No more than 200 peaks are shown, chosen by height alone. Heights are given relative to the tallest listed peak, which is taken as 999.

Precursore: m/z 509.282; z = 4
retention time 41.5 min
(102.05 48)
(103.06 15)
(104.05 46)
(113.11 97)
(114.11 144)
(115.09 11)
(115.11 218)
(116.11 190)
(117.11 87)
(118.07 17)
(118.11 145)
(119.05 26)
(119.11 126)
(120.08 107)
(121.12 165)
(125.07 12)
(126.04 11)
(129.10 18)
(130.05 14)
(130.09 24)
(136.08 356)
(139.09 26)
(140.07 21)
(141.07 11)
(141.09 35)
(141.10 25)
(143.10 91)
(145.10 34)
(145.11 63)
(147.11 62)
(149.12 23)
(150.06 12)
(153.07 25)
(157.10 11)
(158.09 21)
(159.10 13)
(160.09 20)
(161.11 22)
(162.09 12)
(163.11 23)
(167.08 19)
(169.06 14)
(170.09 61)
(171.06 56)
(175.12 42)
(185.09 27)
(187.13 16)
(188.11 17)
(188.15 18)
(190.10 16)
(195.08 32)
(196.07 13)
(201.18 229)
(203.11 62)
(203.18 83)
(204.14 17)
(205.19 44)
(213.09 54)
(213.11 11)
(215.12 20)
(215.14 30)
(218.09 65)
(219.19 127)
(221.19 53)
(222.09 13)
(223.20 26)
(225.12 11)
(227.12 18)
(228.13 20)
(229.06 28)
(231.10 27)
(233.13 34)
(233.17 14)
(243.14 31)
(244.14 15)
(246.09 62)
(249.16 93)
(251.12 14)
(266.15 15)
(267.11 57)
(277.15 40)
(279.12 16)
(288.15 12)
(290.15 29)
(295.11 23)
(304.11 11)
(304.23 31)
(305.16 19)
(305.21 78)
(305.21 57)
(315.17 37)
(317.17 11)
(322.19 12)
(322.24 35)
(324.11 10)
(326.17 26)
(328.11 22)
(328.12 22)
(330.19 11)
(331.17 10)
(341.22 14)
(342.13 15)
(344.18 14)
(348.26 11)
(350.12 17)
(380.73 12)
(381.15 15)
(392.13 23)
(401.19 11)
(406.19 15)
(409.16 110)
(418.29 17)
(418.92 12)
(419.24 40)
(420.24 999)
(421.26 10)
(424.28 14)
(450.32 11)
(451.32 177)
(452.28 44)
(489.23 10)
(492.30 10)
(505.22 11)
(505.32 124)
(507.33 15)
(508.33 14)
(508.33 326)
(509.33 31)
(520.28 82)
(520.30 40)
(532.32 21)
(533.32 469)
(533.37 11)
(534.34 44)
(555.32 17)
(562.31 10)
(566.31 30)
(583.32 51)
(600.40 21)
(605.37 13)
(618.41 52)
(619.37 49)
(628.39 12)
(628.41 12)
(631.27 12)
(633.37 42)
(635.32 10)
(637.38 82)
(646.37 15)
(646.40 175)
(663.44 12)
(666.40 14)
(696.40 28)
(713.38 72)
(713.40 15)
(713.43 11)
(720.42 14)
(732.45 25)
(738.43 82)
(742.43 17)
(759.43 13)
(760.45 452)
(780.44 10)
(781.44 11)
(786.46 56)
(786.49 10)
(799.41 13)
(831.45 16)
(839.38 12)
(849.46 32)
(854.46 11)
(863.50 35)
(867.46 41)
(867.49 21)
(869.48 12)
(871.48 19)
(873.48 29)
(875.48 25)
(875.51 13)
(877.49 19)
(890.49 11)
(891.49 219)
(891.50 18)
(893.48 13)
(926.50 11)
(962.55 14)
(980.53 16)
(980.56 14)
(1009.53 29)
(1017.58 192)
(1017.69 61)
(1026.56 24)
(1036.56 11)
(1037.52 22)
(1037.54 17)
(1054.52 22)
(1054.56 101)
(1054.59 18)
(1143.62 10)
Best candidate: [+304.2054]-DLLNMYIETEGK[+304.2054]
Probability: 0.99
PTMs: an iTRAQ 8-plex tag on the N-terminus and an iTRAQ 8-plex tag on K12
Molecular formula: C76[13C]14H148N20[15N]2O28S
Theoretical neutral mass: 2033.0965 Da
Backbone bonds with an ion: 10 of 11
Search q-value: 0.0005
Taxon: Mus musculus
Observed mass: 2033.099 Da
Explained peaks:
mz,ion
420.24,b1
533.32,b2
760.45,b4
136.08,imm. Y
891.49,b5
115.11,reporter ion
116.11,reporter ion
451.32,y1
646.40,b3
121.12,reporter ion
118.11,reporter ion
114.11,reporter ion
119.11,reporter ion
505.32,a2
1054.56,b6
113.11,reporter ion
249.16,internal YI-CO
117.11,reporter ion
637.38,y3
738.43,y4
218.09,internal NM-CO
246.09,internal NM
305.21,whole tag
267.11,internal MY-CO
213.09,internal ET-H2O
618.41,a3
619.37,y3-H2O
102.05,imm. E
104.05,imm. M
867.46,y5
277.15,internal YI
863.50,a5
849.46,y5-H2O
873.48,b5-H2O
231.10,internal ET
732.45,a4
1026.56,a6
295.11,internal MY
1037.52,b6-NH3
228.13,internal LN
742.43,b4-H2O
406.19,internal YIE
341.22,internal LLN
980.56,y6
720.42,y4-H2O
962.55,y6-H2O
628.39,b3-H2O
1143.62,y7

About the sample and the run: The specimen is from Mus musculus. The sample: material: cultured fibroblast cells; time: 24 h treatment; medium: DMEM with 10% fetal bovine serum; mixed in run: normal NIH-3T3 and Ras-transformed NIH-3T3 cells treated with vehicle (DMSO), geldanamycin, PU-H71 or pochoxime A. Digestion of the proteins employed trypsin. MS/MS acquired on TripleTOF 5600.